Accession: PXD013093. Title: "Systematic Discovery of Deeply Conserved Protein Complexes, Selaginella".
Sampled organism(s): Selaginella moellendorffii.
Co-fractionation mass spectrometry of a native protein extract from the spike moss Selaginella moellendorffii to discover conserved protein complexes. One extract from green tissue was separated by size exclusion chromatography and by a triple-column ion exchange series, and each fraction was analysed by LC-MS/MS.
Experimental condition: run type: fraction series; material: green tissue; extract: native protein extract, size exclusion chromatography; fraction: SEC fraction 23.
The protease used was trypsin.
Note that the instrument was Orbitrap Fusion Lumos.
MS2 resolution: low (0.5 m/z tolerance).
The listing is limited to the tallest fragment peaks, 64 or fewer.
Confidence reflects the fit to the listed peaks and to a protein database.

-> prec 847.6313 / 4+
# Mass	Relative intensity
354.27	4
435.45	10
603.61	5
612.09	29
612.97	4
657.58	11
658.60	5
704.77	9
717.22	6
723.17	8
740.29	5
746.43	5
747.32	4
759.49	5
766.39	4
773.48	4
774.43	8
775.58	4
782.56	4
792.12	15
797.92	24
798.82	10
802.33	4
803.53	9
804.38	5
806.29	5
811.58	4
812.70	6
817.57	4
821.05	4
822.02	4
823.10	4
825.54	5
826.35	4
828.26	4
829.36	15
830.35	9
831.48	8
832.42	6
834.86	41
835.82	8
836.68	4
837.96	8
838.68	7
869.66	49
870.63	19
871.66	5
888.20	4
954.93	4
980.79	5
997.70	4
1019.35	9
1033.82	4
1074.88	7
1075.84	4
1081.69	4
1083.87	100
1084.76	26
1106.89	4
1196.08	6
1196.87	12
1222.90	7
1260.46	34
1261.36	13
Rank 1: TKEGESHFGWTFPSSDNEEPGAQPDPINDAK
Match confidence: 90%
Elemental formula: C147H211N39O54
Monoisotopic mass: 3386.4964 Da
Error: -0.1 ppm
Bond coverage: 7 of 30
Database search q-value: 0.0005
Precursor neutral mass: 3386.496 Da
Matched peaks:
657.58 → y6+
869.66 → y8+
435.45 → y8++
997.70 → y9+
1222.90 → y12+
612.09 → y12++
704.77 → b12++
1019.35 → b18++
1083.87 → b19++
774.43 → b21+++
1260.46 → b23++
797.92 → y15++ or b22+++
658.60 → y6+ iso1
870.63 → y8+ iso1